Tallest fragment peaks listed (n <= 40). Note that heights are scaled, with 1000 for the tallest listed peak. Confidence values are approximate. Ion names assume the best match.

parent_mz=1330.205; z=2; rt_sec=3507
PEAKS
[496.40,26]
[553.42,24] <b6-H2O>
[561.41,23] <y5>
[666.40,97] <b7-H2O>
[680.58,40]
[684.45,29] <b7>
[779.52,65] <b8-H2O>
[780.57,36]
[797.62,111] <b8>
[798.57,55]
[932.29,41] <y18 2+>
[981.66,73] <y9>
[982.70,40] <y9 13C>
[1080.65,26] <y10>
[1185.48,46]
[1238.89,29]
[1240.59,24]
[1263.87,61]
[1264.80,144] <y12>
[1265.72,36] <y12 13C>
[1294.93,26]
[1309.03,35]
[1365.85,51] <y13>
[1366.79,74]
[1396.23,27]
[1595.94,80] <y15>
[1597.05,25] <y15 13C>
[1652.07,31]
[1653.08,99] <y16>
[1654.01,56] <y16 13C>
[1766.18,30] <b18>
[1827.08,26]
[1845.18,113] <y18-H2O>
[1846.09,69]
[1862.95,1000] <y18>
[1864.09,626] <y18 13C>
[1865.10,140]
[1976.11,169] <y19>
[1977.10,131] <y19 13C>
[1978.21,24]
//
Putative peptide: AIADVTIIPIGTETPSVSAYVADVQ[Deamidated]K (prob. 0.85)
Molecular formula: C119H195N27O41
Calculated monoisotopic mass: 2658.4004 Da
Share of listed intensity explained: 80%
Backbone bonds with an ion: 10 of 25
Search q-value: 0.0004
Observed mass: 2658.395 Da
Order not fixed by the main ion series: A1-I7, P9-I10, T12-E13, P15-S16, A19-V21, A22-K26

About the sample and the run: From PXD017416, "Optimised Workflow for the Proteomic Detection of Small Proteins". The specimen is from Bacillus subtilis subsp. subtilis str. 168. Experimental condition: strain: 168 trp+; material: cells (intracellular proteins); extract: Lys-C digest; method: LTQ Orbitrap Elite, CID. Ions fragmented via CID. The fragment scans are low resolution (about ±0.5 m/z).